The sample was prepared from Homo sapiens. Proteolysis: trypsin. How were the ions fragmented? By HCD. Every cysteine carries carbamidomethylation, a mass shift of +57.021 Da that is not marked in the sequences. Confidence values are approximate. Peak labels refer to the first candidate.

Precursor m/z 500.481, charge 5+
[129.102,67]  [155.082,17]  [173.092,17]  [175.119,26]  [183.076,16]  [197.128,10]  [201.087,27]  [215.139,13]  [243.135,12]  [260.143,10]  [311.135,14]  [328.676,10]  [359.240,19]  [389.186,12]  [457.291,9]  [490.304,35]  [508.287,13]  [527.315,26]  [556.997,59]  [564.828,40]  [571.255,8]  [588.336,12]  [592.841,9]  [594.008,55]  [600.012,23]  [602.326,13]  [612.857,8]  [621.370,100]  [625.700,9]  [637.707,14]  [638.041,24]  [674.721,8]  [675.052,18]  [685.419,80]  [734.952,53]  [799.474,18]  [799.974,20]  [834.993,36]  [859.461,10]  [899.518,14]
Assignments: 173.09: internal EA-CO, 175.12: y1, 183.08: internal EA-H2O, 201.09: internal EA, 215.14: internal LE-CO, 243.14: internal LE, 260.14: b2, 359.24: y3, 389.19: b3, 490.30: y12(3+), 508.29: y8(2+), 557.00: y14(3+), 564.83: y9(2+), 571.26: b5-NH3, 600.01: y15(3+), 602.33: y5, 612.86: y10-NH3(2+), 621.37: y10(2+), 637.71: y16(3+), 638.04: y16(3+)+i, 685.42: y11(2+), 734.95: y12(2+), 799.47: y13(2+), 799.97: y13(2+)+i, 834.99: y14(2+), 859.46: y7, 899.52: y15(2+)
Ranking: {"MKEAQLEAEVKLLRKENEALR": "high, 99%"}
PTMs: none; Chemical formula: C107H188N32O34S; Theoretical neutral mass: 2497.3686 Da; Explained intensity: 73%; From protein: Golgi-associated PDZ and coiled-coil motif-containing protein (GOPC, Q9HD26); Protein positions: 170-190; Organism: Homo sapiens; Measured neutral mass: 2497.369 Da; Stretches of unproven order: M1-K2, A4-Q5, K15-E16, N17-E18, A19-L20